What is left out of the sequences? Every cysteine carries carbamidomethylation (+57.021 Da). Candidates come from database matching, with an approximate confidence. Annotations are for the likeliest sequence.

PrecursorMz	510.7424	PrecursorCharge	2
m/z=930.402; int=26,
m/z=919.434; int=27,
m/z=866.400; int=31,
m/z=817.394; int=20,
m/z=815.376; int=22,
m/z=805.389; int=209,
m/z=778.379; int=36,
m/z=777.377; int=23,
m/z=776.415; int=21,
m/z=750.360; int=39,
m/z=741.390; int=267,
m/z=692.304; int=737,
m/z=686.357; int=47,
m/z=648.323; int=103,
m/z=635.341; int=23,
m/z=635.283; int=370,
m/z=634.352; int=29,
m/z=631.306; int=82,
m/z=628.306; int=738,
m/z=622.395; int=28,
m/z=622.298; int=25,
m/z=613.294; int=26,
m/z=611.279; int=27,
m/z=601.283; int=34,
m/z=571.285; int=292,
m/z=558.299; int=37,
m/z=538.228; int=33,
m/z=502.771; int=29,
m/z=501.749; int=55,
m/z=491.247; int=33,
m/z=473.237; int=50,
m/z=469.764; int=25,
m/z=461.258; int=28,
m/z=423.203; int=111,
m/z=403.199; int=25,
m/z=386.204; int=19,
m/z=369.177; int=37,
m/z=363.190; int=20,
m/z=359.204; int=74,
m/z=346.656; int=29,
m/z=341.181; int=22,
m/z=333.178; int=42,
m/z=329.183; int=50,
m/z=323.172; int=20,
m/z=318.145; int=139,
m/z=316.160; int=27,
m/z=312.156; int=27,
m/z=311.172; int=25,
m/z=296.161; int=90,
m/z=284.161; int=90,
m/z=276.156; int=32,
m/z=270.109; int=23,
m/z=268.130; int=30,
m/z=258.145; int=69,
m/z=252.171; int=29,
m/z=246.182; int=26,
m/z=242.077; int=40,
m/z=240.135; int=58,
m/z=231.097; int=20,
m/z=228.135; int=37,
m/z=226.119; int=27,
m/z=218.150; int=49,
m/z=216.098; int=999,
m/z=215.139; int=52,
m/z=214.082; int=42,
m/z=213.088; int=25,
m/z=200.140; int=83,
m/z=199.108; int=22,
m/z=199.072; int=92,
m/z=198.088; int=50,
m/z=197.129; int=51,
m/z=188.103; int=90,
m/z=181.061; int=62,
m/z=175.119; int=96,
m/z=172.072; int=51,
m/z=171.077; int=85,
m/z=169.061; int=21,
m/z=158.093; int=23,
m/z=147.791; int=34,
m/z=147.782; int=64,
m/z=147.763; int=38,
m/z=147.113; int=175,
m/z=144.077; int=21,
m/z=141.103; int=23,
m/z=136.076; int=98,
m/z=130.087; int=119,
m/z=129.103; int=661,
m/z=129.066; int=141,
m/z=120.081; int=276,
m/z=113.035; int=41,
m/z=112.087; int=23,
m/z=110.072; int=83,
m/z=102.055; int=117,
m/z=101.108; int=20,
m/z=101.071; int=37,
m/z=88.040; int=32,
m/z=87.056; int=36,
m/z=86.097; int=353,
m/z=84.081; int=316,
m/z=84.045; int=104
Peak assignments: no assignments
Peptide call: unknown
Measured neutral mass: 1019.470 Da

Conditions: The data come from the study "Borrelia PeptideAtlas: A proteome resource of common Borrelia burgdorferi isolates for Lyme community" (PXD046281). Taxonomy: Borreliella burgdorferi. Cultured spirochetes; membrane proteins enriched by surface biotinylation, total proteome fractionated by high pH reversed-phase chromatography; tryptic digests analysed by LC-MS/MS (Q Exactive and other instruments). Sample details: run type: fraction series; strain: B31-5A4; extract: total proteome, high pH reversed-phase fractionation; fraction: fraction 6.